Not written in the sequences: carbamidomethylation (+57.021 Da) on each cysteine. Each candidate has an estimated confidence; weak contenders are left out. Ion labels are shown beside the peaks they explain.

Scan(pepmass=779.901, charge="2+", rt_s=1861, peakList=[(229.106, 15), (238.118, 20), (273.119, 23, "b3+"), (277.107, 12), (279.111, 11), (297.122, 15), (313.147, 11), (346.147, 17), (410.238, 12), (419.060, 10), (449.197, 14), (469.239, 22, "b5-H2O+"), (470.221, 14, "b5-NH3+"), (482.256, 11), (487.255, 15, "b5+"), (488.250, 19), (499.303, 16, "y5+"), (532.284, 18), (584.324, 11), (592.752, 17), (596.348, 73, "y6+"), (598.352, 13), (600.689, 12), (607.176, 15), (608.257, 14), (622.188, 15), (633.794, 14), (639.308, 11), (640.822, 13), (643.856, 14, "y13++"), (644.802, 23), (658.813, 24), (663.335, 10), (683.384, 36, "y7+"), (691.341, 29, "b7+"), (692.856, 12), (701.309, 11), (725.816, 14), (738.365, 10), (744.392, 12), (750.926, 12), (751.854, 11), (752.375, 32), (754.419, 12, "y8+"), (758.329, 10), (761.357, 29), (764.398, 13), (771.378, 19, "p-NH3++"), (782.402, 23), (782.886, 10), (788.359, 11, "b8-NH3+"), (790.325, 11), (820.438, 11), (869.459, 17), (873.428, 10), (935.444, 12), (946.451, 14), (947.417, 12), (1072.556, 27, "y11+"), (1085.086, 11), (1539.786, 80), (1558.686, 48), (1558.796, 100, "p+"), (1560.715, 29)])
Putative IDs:
- TGNLTGFNASPPVAGR [0.90]
PTMs: none
Elemental formula: C67H107N21O22
Share of listed intensity explained: 33%
Cleavages seen: 7 of 15
From protein: TonB-dependent receptor (CCNA_02910, A0A0H3CBS1)
Protein positions: 568-583
Neutral mass: 1557.787 Da

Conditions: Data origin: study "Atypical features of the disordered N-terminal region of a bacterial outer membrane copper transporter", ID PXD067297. The sample was taken from Caulobacter vibrioides NA1000. Sample conditions: strain: NA1000; medium: PYE. Cleaved with trypsin. MS/MS acquired on timsTOF Pro.